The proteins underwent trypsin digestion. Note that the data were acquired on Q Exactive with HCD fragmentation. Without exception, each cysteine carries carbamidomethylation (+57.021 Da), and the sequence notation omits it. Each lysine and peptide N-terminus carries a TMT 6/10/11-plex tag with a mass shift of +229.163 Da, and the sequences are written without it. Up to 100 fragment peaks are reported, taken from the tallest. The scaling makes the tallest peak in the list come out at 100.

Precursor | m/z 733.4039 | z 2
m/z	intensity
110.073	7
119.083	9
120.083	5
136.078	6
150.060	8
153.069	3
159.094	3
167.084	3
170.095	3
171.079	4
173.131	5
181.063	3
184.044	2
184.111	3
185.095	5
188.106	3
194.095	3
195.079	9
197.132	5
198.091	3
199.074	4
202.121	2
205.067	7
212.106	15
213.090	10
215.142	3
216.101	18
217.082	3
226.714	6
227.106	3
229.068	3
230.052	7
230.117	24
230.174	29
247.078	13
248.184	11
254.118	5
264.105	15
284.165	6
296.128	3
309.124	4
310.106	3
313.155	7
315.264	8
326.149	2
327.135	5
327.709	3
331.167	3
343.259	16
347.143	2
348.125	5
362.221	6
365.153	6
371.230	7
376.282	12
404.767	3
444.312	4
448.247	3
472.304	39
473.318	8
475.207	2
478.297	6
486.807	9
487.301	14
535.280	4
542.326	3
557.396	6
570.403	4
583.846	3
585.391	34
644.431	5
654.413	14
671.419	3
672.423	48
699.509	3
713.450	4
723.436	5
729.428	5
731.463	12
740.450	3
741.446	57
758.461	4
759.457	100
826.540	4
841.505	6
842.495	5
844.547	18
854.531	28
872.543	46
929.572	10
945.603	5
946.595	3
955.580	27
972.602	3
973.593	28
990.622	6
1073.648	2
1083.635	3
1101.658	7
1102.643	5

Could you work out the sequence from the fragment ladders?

The precursor ion at m/z 733.4039 carries charge 2+, so its neutral mass is 1464.793 Da.

The y series is read from the C-terminus and starts from water plus a proton (19.018):
y1 150.060: +131.042 = M
y2 264.105: +114.045 = N
y3 365.153: +101.048 = T
Step from the final y ion to the whole peptide (MH+): 1100.65 = a gap of unknown composition

b ladder from the N-terminus, baseline proton = 1.007:
b1 343.259: +342.252 = L/I with the terminal +229.16
b2 472.304: +129.045 = E
b3 585.391: +113.087 = L/I
b4 672.423: +87.032 = S
b5 759.457: +87.034 = S
b6 872.543: +113.086 = L/I
b7 973.593: +101.050 = T
b8 1101.658: +128.065 = Q
What is left from the last b ion to MH+ less water: 346.13 = a gap of unknown composition

The peptide assignment is IELSSLTQTNM, for which the calculated mass is 1464.770 Da. The steps do not tell L from I, so the letters chosen there are not shown by the ladders.

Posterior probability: 0.99
Annotated peaks:
| m/z | ion |
|---|---|
| 150.060 | y1 |
| 188.106 | int. TN-CO |
| 197.132 | int. LT-H2O |
| 198.091 | int. TN-H2O |
| 202.121 | int. TQ-CO |
| 212.106 | int. TQ-H2O |
| 215.142 | int. LT |
| 216.101 | int. TN |
| 230.117 | int. TQ |
| 230.174 | intact tag |
| 247.078 | y2-NH3 |
| 264.105 | y2 |
| 313.155 | int. TQT-H2O |
| 315.264 | a1 |
| 331.167 | int. TQT |
| 343.259 | b1 |
| 347.143 | y3-H2O |
| 348.125 | y3-NH3 |
| 365.153 | y3 |
| 444.312 | a2 |
| 472.304 | b2 |
| 475.207 | y4-H2O |
| 557.396 | a3 |
| 585.391 | b3 |
| 644.431 | a4 |
| 654.413 | b4-H2O |
| 672.423 | b4 |
| 731.463 | a5 |
| 741.446 | b5-H2O |
| 759.457 | b5 |
| 844.547 | a6 |
| 854.531 | b6-H2O |
| 872.543 | b6 |
| 945.603 | a7 |
| 946.595 | a7 isotope |
| 955.580 | b7-H2O |
| 973.593 | b7 |
| 1073.648 | a8 |
| 1083.635 | b8-H2O |
| 1101.658 | b8 |
| 1102.643 | b8 isotope |